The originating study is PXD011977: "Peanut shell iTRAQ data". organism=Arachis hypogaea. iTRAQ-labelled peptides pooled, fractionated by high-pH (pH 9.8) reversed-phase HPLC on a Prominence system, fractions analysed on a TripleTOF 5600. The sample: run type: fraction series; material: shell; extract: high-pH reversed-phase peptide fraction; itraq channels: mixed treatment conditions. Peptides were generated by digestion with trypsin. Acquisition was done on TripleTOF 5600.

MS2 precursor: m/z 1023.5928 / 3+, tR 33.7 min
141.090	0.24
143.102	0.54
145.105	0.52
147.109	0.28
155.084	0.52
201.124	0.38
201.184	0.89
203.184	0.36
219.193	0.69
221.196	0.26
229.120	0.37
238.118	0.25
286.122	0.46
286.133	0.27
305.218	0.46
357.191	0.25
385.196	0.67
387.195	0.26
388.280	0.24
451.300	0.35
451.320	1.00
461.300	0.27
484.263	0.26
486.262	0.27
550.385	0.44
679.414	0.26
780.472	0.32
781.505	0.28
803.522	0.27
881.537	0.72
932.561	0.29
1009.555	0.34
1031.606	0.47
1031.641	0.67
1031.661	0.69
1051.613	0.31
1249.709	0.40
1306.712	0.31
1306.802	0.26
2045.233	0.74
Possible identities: {"VETGVLK(itraq8)PGMVVTFGPTGLTTEVK(itraq8)": "90%"}
Molecular formula: C125[13C]14H234N32[15N]2O40S
Theoretical neutral mass: 3067.7453 Da
Precursor mass error: +3.7 ppm
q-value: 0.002
Precursor neutral mass: 3067.757 Da
Residues the ladder does not order: V1-E2, T3-G4, L6-K7, P8-G15, P16-T17, G18-L19, T21-E22
What each peak is: y1 (451.320), y5 (881.537), b7 (1031.641), int. PGM (286.122), y2 (550.385), y9 (1249.709), a2 (201.124), b2 (229.120), b17²⁺ (1009.555), y4 (780.472), y7 (1051.613), b5 (486.262), b4 (387.195)